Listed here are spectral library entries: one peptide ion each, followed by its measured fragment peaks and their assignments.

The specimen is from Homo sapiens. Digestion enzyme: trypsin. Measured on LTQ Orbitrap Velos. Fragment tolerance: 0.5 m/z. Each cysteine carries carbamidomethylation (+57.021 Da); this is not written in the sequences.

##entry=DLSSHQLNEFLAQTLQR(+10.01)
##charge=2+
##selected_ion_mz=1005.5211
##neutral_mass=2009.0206
mz,rel_int,label
422.17,12,
539.24,18,
540.22,12,
610.31,22,
668.24,19,b6
726.36,24,y6
727.31,14,y6 isotope
742.47,26,b13^2
781.34,16,b7
784.34,19,
804.47,19,y13^2
839.46,20,y7
840.50,22,
842.43,12,
848.05,13,y14^2
890.49,15,
891.50,20,y15^2
896.60,13,
897.55,17,
947.06,21,
948.08,38,y16^2
986.51,79,y8
987.49,100,
988.49,41,
995.67,14,
1115.47,16,y9
1171.45,12,b10
1220.54,14,
1229.51,33,y10
1284.47,17,b11
1333.56,21,
1334.52,16,
1342.55,34,y11
1343.58,14,y11 isotope
1381.85,16,
1470.61,19,y12
1483.47,26,
1484.52,19,
1529.64,12,
1679.66,15,b15-18
//
Assignment confidence: high

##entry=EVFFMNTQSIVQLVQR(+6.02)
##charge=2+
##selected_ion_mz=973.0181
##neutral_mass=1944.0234
mz,rel_int,label
649.34,22,y5
748.39,31,y6
857.43,25,
858.56,36,y14^2
875.55,21,
876.41,18,
879.08,15,
880.25,29,
946.15,36,
948.43,35,y8
951.58,28,
954.55,86,
955.43,100,
956.36,32,
957.14,26,
960.33,23,
1020.21,10,
1076.57,14,y9
1091.74,12,
1093.74,11,
1107.52,13,
1123.20,14,
1130.10,16,
1140.18,15,
1151.61,23,
1152.59,15,
1165.35,24,
1177.49,16,y10
1187.11,17,
1197.19,16,b10
1202.70,18,
1203.51,15,
1220.78,12,
1229.68,12,
1244.63,13,
1278.50,12,b11-18
1291.51,23,y11
1296.38,14,b11
1537.53,13,b13
1636.60,19,b14
//
Assignment confidence: high